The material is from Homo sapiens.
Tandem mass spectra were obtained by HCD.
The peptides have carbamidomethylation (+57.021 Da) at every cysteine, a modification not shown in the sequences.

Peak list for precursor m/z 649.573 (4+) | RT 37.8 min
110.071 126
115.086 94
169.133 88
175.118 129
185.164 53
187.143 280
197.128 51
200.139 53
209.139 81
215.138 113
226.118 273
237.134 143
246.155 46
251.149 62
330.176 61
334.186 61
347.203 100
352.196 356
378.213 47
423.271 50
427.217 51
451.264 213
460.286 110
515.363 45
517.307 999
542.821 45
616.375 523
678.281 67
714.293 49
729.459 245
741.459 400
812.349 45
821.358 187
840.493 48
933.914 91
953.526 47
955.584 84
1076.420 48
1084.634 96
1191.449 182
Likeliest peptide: TIHVPAQHEDGPEDDPQLVGITAR, probability 90%
Modified residues: none; Molecular formula: C111H175N33O39; Matched intensity: 76%; Cleavages seen: 11 of 23; Protein match: Porphobilinogen deaminase (HMBS, P08397)
Labelled peaks:
immonium H	110.071
y1	175.118
a2	187.143
b2-H2O	197.128
int(HV-CO)	209.139
b2	215.138
int(PQ)	226.118
int(HV)	237.134
y2	246.155
int(IH)	251.149
y3-NH3	330.176
b3-H2O	334.186
y3	347.203
b3	352.196
a4	423.271
b4	451.264
y4	460.286
y5	517.307
y6	616.375
int(PAQHED)	678.281
y7	729.459
b15-H2O++	812.349
b15++	821.358
y8-NH3	840.493
b17++	933.914